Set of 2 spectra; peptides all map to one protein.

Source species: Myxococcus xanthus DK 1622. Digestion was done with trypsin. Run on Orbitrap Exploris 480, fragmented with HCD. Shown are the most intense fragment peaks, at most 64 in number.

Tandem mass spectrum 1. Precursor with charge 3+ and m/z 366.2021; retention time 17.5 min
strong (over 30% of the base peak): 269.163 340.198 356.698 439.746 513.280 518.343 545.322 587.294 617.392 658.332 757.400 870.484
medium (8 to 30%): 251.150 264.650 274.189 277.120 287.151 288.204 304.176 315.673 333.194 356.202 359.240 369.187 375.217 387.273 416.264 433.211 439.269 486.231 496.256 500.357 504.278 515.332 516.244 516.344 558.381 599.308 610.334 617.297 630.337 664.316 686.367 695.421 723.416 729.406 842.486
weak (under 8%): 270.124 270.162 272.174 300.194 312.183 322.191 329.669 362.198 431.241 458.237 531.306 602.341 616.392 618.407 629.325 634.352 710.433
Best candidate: AFRPDAVAIH, 99%
Matched peaks: 269.163 is y2, 340.198 is y3, 439.269 is y4, 439.746 is y8^2, 513.280 is y9^2, 375.217 is b3, 587.294 is b5, 658.332 is b6, 329.669 is b6^2, 757.400 is b7, 251.150 is y2-H2O, 504.278 is y9-H2O^2, 630.337 is a6, 729.406 is a7, 369.187 is RPD internal

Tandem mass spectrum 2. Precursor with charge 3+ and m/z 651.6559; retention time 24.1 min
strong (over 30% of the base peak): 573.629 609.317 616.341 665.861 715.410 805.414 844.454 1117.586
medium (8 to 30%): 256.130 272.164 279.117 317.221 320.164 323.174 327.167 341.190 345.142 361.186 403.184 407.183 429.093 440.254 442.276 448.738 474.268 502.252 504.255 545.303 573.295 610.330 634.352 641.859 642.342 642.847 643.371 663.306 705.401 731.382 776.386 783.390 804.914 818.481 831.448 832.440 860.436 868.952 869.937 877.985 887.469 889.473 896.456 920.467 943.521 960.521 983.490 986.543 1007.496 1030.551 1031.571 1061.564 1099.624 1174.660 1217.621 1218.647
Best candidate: SEQFMLPLSHDEVVHGK, 99%
Matched peaks: 341.190 is y3, 440.254 is y4, 783.390 is y7, 920.467 is y8, 1007.496 is y9, 504.255 is y9^2, 1217.621 is y11, 609.317 is y11^2, 665.861 is y12^2, 731.382 is y13^2, 804.914 is y14^2, 868.952 is y15^2, 345.142 is b3, 860.436 is y15-NH3^2, 805.414 is y14^2 isotope

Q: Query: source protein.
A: 1,4-alpha-glucan branching enzyme GlgB (glgB, Q1D654).

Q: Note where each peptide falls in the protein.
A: AFRPDAVAIH (42-51), SEQFMLPLSHDEVVHGK (525-541).

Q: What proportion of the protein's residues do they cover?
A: The covered part amounts to 27 of 734 residues (4%).